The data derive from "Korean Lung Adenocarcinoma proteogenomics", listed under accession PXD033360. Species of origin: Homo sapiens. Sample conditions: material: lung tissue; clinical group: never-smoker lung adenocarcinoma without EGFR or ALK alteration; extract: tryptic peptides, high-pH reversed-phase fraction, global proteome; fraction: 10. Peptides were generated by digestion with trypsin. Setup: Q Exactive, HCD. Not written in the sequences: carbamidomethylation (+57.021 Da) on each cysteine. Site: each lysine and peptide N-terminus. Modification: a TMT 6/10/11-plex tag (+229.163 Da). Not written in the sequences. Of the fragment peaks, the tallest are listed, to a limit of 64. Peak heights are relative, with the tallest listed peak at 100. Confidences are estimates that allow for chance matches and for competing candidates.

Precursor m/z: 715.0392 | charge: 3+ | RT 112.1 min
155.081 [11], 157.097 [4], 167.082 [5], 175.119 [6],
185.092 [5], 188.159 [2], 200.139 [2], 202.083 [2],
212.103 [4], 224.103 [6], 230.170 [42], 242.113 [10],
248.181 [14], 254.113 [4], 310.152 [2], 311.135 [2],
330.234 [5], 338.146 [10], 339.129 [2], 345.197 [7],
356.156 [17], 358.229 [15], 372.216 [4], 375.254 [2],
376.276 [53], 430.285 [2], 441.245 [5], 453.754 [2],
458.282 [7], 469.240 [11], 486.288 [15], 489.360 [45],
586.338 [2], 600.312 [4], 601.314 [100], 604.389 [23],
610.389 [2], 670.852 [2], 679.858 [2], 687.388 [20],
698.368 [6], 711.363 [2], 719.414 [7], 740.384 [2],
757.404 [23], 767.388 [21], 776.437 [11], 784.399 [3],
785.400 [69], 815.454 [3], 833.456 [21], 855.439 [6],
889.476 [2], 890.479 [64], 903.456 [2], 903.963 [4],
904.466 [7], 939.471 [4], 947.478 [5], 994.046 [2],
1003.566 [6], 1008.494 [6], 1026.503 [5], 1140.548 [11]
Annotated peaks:
155.081: int(PG)
157.097: int(PS-CO)
167.082: int(PS-H2O)
185.092: int(PS)
202.083: int(SN)
224.103: int(SPG-H2O)
230.170: cleaved tag
242.113: int(SPG)
330.234: a1
356.156: int(PGSN)
358.229: b1
376.276: y1
469.240: int(PGSNL)
486.288: b2
489.360: y2
601.314: b3
604.389: y3
670.852: y12-H2O(2+)
679.858: y12(2+)
698.368: b4
719.414: y4
757.404: a5
767.388: b5-H2O
776.437: y5
785.400: b5
815.454: y6-H2O
833.456: y6
890.479: y7
939.471: b7
1003.566: y8
1008.494: b8-H2O
1026.503: b8
1140.548: b9
Putative peptide: QQDPSPGSNLGGGDDLK, near certain, 99%
Mass error: -0.0 ppm
Source protein: Isoform 2 of Core-binding factor subunit beta (CBFB, Q13951-2)
Residues: 169-185
Species: Homo sapiens
Neutral mass: 2142.096 Da
Residues whose order the peaks leave open: P6-G7